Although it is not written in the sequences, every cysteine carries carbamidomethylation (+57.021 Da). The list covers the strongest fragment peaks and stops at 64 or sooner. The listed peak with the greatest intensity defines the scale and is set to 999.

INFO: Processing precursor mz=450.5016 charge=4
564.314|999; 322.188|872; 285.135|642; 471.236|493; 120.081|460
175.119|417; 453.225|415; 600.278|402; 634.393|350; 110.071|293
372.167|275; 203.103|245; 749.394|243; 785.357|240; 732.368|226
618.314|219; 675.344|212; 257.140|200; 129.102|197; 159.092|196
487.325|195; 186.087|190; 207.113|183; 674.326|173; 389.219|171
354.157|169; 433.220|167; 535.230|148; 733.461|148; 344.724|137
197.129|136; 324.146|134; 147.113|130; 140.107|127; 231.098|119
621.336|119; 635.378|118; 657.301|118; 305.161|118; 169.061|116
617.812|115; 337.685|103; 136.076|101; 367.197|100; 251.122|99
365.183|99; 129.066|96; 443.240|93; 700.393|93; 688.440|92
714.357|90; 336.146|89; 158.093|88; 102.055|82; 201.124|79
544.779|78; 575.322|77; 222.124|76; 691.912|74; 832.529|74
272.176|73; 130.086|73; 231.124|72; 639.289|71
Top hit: TEWLDGKHVVFGK[Propionyl]VK (more likely than not)
Neutral mass: 1797.977 Da
What each peak is:
102.055 Imm-E
110.071 Imm-H
120.081 Imm-F
129.102 y1-H2O
130.086 y1-NH3
147.113 y1
159.092 Imm-W
203.103 a2
231.098 b2
487.325 y4
634.393 y5
691.912 y12 2+
733.461 y6
832.529 y7

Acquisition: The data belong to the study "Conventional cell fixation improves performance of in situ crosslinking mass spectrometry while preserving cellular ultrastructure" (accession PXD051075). Organisms in this study: Escherichia coli and Homo sapiens. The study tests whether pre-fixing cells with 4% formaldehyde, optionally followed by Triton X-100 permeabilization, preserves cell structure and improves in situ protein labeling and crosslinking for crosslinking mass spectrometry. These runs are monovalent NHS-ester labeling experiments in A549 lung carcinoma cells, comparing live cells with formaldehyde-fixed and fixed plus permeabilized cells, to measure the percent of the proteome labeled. enzyme=trypsin. Note that the data were acquired on Orbitrap Eclipse with HCD fragmentation.